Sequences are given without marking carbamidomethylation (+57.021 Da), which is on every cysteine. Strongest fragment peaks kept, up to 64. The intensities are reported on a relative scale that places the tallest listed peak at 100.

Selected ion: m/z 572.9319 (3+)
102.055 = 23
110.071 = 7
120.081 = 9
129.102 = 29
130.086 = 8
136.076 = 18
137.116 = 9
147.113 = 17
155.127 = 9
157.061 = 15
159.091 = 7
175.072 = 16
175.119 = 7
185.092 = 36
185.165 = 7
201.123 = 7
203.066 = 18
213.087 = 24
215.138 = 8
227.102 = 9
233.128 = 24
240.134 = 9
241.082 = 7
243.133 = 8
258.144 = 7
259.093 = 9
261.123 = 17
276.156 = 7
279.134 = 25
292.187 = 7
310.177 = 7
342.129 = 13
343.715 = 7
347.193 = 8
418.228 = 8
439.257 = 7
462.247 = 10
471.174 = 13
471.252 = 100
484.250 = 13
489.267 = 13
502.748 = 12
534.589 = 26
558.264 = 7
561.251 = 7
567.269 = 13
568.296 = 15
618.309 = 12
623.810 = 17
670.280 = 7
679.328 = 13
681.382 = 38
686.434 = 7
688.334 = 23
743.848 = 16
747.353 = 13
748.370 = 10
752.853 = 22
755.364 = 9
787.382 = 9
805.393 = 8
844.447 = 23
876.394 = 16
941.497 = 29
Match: DPEEIEKEEQ[+0.9840]AAAEK, 99%
Modified residues: deamidation on Q10; Monoisotopic mass: 1715.7738 Da; Error: +0.1 ppm; Share of listed intensity explained: 56%; Residues whose order the peaks leave open: none
Peak assignments:
ion	m/z
y5-18	471.252
a2	185.092
y1-18	129.102
y14^3	534.589
b2	213.087
imm E	102.055
y12^2	688.334
y13^2	752.853
y11^2	623.810
y1	147.113
y13-18^2	743.848
y8	876.394
y7	747.353
b3	342.129
y10^2	567.269
y5	489.267
y12-18^2	679.328
b4	471.174
y9^2	502.748
y6	618.309
int. EE	259.093
int. PE	227.102
y4	418.228
int. EI	243.133
y3	347.193
y1-17	130.086
int. EI-28	215.138
y2-18	258.144
y10-18^2	558.264
y2	276.156
int. EE-18	241.082

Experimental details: The sample is from Homo sapiens. Protease for the digest: trypsin. Ions fragmented via HCD.